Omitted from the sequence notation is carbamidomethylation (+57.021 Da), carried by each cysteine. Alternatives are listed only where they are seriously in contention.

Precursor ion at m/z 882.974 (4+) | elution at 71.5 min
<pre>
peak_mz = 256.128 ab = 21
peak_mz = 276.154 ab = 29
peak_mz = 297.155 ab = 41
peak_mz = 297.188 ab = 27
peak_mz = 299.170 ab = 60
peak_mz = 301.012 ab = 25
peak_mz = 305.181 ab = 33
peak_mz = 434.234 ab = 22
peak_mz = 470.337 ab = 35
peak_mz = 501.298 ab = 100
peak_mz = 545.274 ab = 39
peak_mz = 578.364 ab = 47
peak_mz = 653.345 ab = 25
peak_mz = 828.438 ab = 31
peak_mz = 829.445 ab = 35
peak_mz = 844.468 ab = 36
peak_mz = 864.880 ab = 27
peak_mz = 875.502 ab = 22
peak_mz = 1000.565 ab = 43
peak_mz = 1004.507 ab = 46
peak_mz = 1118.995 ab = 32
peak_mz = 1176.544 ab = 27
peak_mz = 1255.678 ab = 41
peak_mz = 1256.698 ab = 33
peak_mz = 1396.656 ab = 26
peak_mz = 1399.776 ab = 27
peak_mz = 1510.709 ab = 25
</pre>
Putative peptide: EPAPPASVPSAPAVEPAKPLAPAQPSAGVTLEPVTGK - about even
Fragment assignments:
- y3, 305.181
- y5, 501.298
- y8, 844.468
- y10, 1000.565
- y13, 1255.678
- b11, 1004.507
- b6-18, 545.274
- b9-18, 828.438
- int(PAS), 256.128
- int(PAQ), 297.155
- int(PAK), 297.188
- int(PAPPA), 434.234
- int(PAKPLA), 578.364

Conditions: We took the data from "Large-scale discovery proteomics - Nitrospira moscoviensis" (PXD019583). Species sampled: Nitrospira moscoviensis. Recorded for this sample: run type: fraction series; strain: M-1; genome: NZ_CP011801.1; material: cells; medium: NOB mineral salts medium with nitrite; setting: membrane bioreactor, steady state; extract: soluble protein fraction, high pH reversed-phase fractionated; fraction: high pH fraction 5. Protein digestion was performed with trypsin. The mass spectrometer was Q Exactive.